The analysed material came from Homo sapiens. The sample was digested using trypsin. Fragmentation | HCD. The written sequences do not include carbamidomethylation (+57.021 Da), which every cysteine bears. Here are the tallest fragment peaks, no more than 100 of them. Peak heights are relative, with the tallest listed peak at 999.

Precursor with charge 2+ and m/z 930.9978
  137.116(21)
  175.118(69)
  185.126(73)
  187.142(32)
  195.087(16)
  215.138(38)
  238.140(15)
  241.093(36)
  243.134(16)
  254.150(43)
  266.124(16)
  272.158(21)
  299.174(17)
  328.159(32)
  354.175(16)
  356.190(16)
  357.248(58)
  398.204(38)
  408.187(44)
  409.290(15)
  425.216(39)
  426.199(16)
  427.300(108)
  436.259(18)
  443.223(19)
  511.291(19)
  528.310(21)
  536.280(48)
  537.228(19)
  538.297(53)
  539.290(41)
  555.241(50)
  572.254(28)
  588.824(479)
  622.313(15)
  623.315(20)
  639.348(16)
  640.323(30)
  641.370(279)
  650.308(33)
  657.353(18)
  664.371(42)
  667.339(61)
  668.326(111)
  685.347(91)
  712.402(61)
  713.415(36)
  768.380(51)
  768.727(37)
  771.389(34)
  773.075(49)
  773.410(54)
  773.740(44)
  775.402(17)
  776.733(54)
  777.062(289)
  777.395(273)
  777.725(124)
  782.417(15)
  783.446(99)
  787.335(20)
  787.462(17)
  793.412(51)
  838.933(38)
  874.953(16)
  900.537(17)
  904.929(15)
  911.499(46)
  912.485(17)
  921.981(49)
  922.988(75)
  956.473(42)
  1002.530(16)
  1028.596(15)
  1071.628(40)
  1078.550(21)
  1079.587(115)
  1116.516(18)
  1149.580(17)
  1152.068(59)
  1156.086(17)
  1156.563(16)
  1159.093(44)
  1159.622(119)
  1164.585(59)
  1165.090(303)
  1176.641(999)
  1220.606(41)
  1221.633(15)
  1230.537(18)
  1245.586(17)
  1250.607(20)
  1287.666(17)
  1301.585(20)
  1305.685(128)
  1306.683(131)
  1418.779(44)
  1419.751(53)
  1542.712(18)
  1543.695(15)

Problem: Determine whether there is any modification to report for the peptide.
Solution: None.

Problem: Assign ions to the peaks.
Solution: 175.118 = y1 | 641.370 = y6 | 712.402 = y7 | 783.446 = y8 | 911.499 = y9 | 1079.587 = y11 | 1176.641 = y12 | 588.824 = y12^2+ | 1305.685 = y13 | 1418.779 = y14 | 838.933 = y17^2+ | 185.126 = b2 | 299.174 = b3 | 356.190 = b4 | 443.223 = b5 | 685.347 = b7 | 1078.550 = b11 | 1149.580 = b12 | 1220.606 = b13 | 1159.622 = y12-17 | 1287.666 = y13-18 | 773.410 = y16-17^2+ | 425.216 = b5-18 | 426.199 = b5-17 | 538.297 = b6-18 | 667.339 = b7-18 | 668.326 = b7-17 | 657.353 = a7 | 921.981 = parent-18^2+ | 215.138 = internal LE-28 | 243.134 = internal LE | 536.280 = internal PPAQAA | 1306.683 = y13 isotope

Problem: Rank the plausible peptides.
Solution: LANGSLEPPAQAAPGPSKR, 99%

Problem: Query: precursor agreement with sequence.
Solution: Compared with the calculated m/z (931.0000), the error amounts to -2.3 ppm.